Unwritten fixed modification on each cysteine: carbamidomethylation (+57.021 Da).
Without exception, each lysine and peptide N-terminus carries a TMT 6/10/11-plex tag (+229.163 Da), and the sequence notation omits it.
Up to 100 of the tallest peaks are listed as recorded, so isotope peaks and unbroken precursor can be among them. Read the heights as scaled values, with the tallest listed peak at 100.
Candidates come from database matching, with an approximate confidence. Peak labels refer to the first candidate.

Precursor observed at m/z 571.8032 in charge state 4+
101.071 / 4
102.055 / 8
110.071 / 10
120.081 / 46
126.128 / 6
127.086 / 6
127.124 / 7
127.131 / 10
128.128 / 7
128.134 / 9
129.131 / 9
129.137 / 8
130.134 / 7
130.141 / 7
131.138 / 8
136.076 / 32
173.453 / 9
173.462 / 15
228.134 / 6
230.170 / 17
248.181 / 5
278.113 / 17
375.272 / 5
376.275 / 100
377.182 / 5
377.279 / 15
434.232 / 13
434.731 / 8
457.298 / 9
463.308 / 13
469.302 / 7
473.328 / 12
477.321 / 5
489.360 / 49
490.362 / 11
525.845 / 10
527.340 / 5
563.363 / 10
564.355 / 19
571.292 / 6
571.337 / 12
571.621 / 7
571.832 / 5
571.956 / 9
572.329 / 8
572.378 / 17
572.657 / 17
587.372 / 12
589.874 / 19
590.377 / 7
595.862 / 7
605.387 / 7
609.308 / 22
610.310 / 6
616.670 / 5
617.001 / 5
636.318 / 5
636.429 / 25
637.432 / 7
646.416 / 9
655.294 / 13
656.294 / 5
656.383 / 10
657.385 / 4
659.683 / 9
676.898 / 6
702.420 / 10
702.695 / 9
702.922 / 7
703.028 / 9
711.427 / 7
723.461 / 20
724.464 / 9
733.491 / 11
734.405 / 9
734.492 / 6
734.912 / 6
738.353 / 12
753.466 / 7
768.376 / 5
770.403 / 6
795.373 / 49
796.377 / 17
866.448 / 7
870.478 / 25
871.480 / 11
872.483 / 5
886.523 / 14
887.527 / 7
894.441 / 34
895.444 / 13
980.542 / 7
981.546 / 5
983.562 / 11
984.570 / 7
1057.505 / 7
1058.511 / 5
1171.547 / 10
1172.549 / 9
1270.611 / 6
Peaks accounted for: 376.275 -> y1 +K, 489.360 -> y2 +I, 636.429 -> y3 +F, 723.461 -> y4 +S, 886.523 -> y5 +Y, 609.308 -> b3 +YSE, 738.353 -> b4 +E, 795.373 -> b5 +G, 894.441 -> b6 +V, 1057.505 -> b7 +Y, 1171.547 -> b8 +N, 1270.611 -> b9 +V, 866.448 -> a6, 228.134 -> int(VQ), 278.113 -> int(YN), 377.182 -> int(VYN), 101.071 -> imm(Q), 102.055 -> imm(E), 120.081 -> imm(F), 136.076 -> imm(Y), 230.170 -> whole tag, 126.128 -> reporter, 127.124 -> reporter, 127.131 -> reporter, 128.128 -> reporter, 128.134 -> reporter, 129.131 -> reporter, 129.137 -> reporter, 130.134 -> reporter, 130.141 -> reporter, 131.138 -> reporter, 377.279 -> y1 M+1, 490.362 -> y2 M+1, 610.310 -> b3 M+1, 637.432 -> y3 M+1, 724.464 -> y4 M+1, 796.377 -> b5 M+1, 887.527 -> y5 M+1, 895.444 -> b6 M+1, 1058.511 -> b7 M+1, 1172.549 -> b8 M+1
Candidate peptides:
1. YSEEGVYNVQYSFIK, confident
PTMs: only the fixed ones
Monoisotopic mass: 2283.1829 Da
Matched intensity: 56%
Bond coverage: 12 of 14
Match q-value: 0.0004
Residues the ladder does not order: Y1-E3

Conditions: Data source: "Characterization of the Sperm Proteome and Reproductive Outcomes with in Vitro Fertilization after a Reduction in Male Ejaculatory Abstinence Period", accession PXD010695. In terms of species, the sample is from Homo sapiens. Experimental condition: material: sperm from semen; clinical group: normal. Peptides were generated by digestion with trypsin. The peptide ions were fragmented by HCD; the mass spectrometer was Orbitrap Fusion.